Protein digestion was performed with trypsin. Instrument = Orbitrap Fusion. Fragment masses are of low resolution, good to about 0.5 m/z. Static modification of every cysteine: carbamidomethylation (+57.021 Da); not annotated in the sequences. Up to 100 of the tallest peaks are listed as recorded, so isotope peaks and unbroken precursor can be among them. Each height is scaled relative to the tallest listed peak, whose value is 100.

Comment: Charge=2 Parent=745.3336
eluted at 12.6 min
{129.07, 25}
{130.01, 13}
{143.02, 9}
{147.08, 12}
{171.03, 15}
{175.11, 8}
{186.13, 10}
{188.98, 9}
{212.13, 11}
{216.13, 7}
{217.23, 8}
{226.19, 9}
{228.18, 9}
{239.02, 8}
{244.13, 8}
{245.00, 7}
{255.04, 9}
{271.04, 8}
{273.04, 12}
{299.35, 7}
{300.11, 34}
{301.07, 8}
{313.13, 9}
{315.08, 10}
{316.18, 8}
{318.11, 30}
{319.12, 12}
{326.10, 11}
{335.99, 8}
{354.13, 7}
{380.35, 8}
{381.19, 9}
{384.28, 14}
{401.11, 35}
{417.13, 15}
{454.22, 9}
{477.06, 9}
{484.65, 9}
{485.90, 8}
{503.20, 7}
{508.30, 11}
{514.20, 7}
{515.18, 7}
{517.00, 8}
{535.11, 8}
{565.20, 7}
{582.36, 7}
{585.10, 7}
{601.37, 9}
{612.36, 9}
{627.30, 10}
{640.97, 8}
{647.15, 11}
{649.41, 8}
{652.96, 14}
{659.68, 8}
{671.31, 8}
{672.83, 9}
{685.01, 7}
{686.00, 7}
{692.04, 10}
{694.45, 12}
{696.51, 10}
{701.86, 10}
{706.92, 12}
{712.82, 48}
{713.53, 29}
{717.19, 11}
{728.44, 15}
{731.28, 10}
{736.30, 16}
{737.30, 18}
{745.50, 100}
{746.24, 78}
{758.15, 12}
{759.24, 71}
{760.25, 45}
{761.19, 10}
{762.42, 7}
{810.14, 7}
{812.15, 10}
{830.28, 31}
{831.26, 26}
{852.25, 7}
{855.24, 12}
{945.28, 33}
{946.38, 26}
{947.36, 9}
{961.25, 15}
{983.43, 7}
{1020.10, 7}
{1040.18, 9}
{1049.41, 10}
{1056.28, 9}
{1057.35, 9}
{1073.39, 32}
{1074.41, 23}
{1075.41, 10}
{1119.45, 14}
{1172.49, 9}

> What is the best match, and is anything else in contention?
  TSEVQDAPCTPER (firm, 99%)

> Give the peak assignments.
  175.11 y1+
  401.11 y3+
  759.24 y6+
  830.28 y7+
  945.28 y8+
  1073.39 y9+
  1172.49 y10+
  188.98 b2+
  318.11 b3+
  417.13 b4+
  731.28 b7+
  171.03 b2-H2O+
  300.11 b3-H2O+
  736.30 precursor-H2O++
  760.25 y6+ M+1
  1074.41 y9+ M+1

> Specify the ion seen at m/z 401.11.
The m/z 401.11 peak is y3+, meaning the last 3 residues (PER), charge 1+.

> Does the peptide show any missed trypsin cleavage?
Count: 0.

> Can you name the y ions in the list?
y1, y3, y6, y7, y8, y9 and y10.

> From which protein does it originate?
Titin (clone 1.14, B7Z0I8, Drosophila melanogaster), residues 105 to 117; it is shared, with other genes numbering 1.